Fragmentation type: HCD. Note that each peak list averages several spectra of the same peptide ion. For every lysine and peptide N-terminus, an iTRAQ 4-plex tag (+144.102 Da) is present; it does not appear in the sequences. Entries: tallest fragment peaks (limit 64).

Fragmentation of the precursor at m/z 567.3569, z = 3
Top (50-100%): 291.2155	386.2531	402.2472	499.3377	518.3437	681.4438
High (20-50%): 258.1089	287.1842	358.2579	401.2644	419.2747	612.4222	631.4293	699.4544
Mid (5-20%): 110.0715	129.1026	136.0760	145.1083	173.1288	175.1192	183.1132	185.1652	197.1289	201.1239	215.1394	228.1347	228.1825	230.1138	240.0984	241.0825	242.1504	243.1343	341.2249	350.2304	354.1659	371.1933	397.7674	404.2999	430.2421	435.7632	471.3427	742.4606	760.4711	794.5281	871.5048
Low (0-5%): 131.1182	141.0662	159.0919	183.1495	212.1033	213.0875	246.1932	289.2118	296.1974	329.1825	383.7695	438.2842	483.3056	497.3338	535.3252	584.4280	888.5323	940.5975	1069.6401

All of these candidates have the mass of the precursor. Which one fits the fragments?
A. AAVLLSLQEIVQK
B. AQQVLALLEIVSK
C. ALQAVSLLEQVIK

Select A (AAVLLSLQEIVQK).

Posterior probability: 0.99
Peak labels:
m/z 291.2155: y1
m/z 419.2747: y2
m/z 518.3437: y3
m/z 631.4293: y4
m/z 760.4711: y5
m/z 888.5323: y6
m/z 287.1842: b2
m/z 386.2531: b3
m/z 499.3377: b4
m/z 612.4222: b5
m/z 699.4544: b6
m/z 940.5975: b8
m/z 1069.6401: b9
m/z 401.2644: y2-H2O
m/z 402.2472: y2-NH3
m/z 742.4606: y5-H2O
m/z 871.5048: y6-NH3
m/z 435.7632: y6-H2O(2+)
m/z 681.4438: b6-H2O
m/z 794.5281: b7-H2O
m/z 358.2579: a3
m/z 471.3427: a4
m/z 584.4280: a5
m/z 173.1288: internal-LS-CO
m/z 183.1132: internal-LS-H2O
m/z 201.1239: internal-LS
m/z 215.1394: internal-EI-CO
m/z 228.1347: internal-VQ
m/z 230.1138: internal-QE-CO
m/z 240.0984: internal-QE-H2O
m/z 242.1504: internal-LQ
m/z 243.1343: internal-EI
m/z 258.1089: internal-QE
m/z 329.1825: internal-SLQ
m/z 341.2249: internal-IVQ
m/z 371.1933: internal-LQE
m/z 145.1083: intact tag